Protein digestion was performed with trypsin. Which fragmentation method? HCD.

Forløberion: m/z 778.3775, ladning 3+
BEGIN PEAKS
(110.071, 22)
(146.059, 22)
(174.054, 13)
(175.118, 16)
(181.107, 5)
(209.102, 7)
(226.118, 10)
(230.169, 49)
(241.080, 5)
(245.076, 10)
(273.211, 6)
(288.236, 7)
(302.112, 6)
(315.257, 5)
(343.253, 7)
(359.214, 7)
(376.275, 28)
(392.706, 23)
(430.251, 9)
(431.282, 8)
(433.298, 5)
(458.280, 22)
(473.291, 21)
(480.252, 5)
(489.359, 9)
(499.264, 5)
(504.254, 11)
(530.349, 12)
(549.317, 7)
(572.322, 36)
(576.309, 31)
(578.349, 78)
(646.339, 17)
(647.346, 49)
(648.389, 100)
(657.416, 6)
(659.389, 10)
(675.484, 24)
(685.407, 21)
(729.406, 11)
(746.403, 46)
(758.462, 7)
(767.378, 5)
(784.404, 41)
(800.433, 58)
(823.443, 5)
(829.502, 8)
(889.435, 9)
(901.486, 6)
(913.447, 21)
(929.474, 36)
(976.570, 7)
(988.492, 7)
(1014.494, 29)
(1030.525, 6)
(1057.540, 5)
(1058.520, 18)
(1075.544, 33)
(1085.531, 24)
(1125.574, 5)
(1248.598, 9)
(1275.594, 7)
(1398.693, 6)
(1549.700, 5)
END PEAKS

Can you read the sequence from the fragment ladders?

Since the precursor at m/z 778.3775 has charge 3+, its neutral mass is 2332.111 Da.

y ladder, starting at 19.018 for water plus a proton, read from the C-terminus:
y1 175.118: +156.100 = R
y? 576.309: +401.191 = residues left unassigned
y? 647.346: +71.037 = A
y? 784.404: +137.058 = H
y? 913.447: +129.043 = E
y? 1014.494: +101.047 = T
y? 1085.531: +71.037 = A
y? 1275.594: +190.063 = W(+3.99)
Taking the last y ion from MH+ leaves 1057.52 = residues left unassigned

b-ion series, N-terminus onward, starting at 1.007 (a proton):
b1 343.253: +342.246 = L/I with the terminal +229.16
b2 458.280: +115.027 = D
b3 572.322: +114.042 = N
b4 685.407: +113.085 = L/I
b5 800.433: +115.026 = D
b6 929.474: +129.041 = E
b7 1058.520: +129.046 = E
b8 1248.598: +190.078 = W(+3.99)

Partial sequence: [+229.1629]-LDNLDEEW[+3.9949]ATEHA[401.191]R. Leu and Ile weigh the same, so both are written L.

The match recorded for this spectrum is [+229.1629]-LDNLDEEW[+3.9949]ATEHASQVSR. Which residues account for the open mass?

SQVS accounts for the 401.191 gap (calc. 401.191).
Its calculated mass is 2332.113 Da, and the precursor gives 2332.111.

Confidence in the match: 90%
Peaks accounted for: 110.071 is imm. H; 175.118 is y1; 181.107 is internal HA-28; 209.102 is internal HA; 230.169 is intact tag; 245.076 is internal DE; 315.257 is a1; 343.253 is b1; 392.706 is y7^2+; 458.280 is b2; 572.322 is b3; 576.309 is y5; 647.346 is y6; 657.416 is a4; 685.407 is b4; 767.378 is y7-17; 784.404 is y7; 800.433 is b5; 901.486 is a6; 913.447 is y8; 929.474 is b6; 1014.494 is y9; 1030.525 is a7; 1058.520 is b7; 1085.531 is y10; 1248.598 is b8; 1275.594 is y11